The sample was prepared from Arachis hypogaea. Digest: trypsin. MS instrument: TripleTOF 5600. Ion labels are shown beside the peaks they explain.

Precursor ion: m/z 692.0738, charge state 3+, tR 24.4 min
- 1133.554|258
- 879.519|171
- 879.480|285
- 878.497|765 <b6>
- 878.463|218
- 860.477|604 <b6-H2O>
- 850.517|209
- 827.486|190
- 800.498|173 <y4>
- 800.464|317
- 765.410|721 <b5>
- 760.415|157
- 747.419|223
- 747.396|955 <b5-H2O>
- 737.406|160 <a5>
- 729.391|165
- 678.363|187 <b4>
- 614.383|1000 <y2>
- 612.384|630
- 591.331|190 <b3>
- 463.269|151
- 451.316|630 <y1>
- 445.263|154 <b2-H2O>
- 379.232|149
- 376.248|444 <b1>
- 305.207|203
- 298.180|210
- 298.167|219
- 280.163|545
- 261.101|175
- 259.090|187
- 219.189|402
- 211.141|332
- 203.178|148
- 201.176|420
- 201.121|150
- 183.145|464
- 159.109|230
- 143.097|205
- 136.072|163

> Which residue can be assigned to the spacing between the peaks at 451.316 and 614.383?
A difference of 163.067 is observed; it matches tyrosine (Y), residue mass 163.063.

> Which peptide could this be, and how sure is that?
[iTRAQ8plex]-ASQSSIPLSVSVYK[iTRAQ8plex] [0.99]

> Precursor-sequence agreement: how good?
We calculate m/z 692.0717, so the error is +3.1 ppm.

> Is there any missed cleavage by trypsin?
There are none.

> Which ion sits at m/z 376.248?
m/z 376.248 represents b1, namely the first residue (A), charge 1+.